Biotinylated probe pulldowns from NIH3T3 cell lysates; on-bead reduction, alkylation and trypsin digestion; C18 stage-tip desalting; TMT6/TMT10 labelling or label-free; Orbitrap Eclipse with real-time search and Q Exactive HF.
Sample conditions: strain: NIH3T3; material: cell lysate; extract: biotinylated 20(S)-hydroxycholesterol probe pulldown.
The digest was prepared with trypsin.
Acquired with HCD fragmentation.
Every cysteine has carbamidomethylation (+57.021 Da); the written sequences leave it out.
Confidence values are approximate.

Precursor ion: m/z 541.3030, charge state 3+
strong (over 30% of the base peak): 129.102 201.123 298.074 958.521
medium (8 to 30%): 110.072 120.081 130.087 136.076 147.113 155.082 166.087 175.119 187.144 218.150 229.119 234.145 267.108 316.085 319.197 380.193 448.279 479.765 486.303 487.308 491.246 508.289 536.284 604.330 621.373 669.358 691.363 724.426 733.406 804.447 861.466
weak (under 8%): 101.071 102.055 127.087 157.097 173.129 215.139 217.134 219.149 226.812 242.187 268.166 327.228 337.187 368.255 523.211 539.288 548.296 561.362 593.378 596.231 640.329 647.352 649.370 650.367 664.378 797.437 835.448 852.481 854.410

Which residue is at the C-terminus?
Lysine, i.e. K.

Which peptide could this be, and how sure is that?
(+43.01)-IKIEHPGLSIGDTAK
Posterior probability: 0.85
Next best: other (0.15)

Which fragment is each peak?
102.055: imm. E | 110.072: imm. H | 127.087: int PG-CO | 129.102: a1 | 130.087: y1-NH3 | 147.113: y1 | 155.082: int PG | 157.097: b1 | 201.123: y2-NH3 | 218.150: y2 | 242.187: int KI | 267.108: int EH | 268.166: b2-NH3 | 319.197: y3 | 380.193: int IEH | 479.765: y10^2+ | 491.246: y5 | 508.289: int KIEH | 539.288: y11-H2O^2+ | 548.296: y11^2+ | 604.330: y6 | 647.352: b5-NH3 | 664.378: b5 | 669.358: y13^2+ | 691.363: y7 | 733.406: y14^2+ | 804.447: y8 | 861.466: y9 | 958.521: y10

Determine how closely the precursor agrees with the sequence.
m/z (calc) = 541.3018; error = +2.2 ppm.